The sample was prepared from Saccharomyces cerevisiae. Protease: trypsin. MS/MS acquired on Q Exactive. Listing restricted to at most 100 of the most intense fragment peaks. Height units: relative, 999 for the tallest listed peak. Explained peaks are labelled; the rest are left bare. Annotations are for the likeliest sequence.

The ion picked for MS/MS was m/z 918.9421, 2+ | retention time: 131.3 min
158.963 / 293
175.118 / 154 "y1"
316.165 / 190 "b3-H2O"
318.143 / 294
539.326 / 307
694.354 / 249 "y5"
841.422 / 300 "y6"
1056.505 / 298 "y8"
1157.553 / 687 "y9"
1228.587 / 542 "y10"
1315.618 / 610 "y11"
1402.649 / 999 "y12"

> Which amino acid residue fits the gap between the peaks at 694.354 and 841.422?
Difference 147.068, in line with phenylalanine (F) (residue mass 147.068).

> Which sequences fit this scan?
VSFTSSATSQFENYIR [99%]

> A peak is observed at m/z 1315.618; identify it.
The ion y11 gives the peak at m/z 1315.618; it corresponds to the last 11 residues (SATSQFENYIR), charge 1+.

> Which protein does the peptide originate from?
Negative regulator of sporulation MDS3 (MDS3, P53094), residues 494 to 509.

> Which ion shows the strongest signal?
Peak at m/z 1402.649, assigned y12: the last 12 residues (SSATSQFENYIR), charge 1+.